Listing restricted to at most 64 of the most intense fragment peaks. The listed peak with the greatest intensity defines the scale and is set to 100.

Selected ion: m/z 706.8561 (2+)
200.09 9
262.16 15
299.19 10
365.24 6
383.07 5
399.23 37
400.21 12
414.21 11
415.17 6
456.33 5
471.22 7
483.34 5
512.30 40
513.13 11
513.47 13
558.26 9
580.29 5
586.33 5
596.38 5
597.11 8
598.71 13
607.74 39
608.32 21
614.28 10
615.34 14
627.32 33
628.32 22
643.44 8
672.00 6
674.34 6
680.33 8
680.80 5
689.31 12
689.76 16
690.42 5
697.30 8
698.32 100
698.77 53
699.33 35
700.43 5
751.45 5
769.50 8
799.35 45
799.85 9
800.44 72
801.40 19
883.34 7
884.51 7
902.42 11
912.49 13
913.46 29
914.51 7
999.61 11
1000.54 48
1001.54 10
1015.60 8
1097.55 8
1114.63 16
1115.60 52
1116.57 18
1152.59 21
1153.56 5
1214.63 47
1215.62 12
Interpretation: AQVDSLTADLHSR [99%]
Elemental formula: C58H97N19O22
Monoisotopic mass: 1411.7056 Da
Explained intensity: 47%
Protein's organism: Prymnesium parvum
Stretches of unproven order: A1-Q2, S12-R13
Ion assignments:
| m/z | ion |
|---|---|
| 698.32 | y6 |
| 698.77 | precursor-NH3^2 |
| 799.35 | y7 |
| 512.30 | y4 |
| 607.74 | y11^2 |
| 399.23 | y3 |
| 627.32 | y5 |
| 1114.63 | y10 |
| 262.16 | y2 |
| 912.49 | y8 |
| 400.21 | y3+i |
| 513.13 | y4+i |
| 414.21 | b4 |
| 999.61 | y9 |
| 299.19 | b3 |
| 614.28 | b6 |
| 200.09 | b2 |
| 558.26 | y10^2 |
| 697.30 | b7-H2O |
| 1097.55 | y10-NH3 |
| 680.33 | y6-H2O |
| 769.50 | b8-NH3 |
| 884.51 | b9-NH3 |
| 883.34 | b9-H2O |
| 596.38 | b6-H2O |
| 483.34 | b5-H2O |
| 586.33 | a6 |

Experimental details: Sample from Prymnesium parvum. Experimental condition: strain: 12B1; material: lyophilized cell pellet; extract: tryptic peptides (urea/SDS lysate). Enzyme used for proteolysis: trypsin. MS2 spectra: CID, acquired on Orbitrap Fusion. Fragments were measured at unit resolution, so match them within 0.5 m/z.